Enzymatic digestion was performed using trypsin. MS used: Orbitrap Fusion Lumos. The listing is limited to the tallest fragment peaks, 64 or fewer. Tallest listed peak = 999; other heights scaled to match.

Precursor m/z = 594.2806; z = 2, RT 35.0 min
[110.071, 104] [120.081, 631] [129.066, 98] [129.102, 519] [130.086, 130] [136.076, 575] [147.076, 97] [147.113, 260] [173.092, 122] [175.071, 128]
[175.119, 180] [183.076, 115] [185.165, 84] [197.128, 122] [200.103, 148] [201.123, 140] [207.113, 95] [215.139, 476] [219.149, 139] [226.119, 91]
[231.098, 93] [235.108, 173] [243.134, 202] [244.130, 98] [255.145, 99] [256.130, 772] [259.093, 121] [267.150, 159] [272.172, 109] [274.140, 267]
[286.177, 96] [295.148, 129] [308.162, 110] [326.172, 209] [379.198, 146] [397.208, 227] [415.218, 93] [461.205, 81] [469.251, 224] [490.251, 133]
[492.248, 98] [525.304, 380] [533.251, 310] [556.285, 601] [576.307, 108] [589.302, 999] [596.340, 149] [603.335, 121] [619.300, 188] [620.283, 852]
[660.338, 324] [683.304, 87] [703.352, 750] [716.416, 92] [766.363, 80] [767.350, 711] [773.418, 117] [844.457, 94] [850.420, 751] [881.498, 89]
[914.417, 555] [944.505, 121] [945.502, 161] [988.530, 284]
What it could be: {"SSVFFSGGM[Oxidation]PR": "99%"}
PTMs: oxidation on M9; Formula: C52H78N14O16S; Calculated mass: 1186.5441 Da; Precursor error: +2.1 ppm; Bond coverage: 7 of 10; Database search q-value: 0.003; Precursor neutral mass: 1186.547 Da; Peptide ends: one end was not made by the enzyme; Order taken from the database: G7-M9
Matched peaks: 120.081 immonium F; 147.076 a2; 175.071 b2; 175.119 y1; 255.145 y2-NH3; 256.130 b3-H2O; 272.172 y2; 274.140 b3; 469.251 y5-CH4SO; 533.251 y5; 556.285 y6-CH4SO; 620.283 y6; 703.352 y7-CH4SO; 767.350 y7; 850.420 y8-CH4SO; 914.417 y8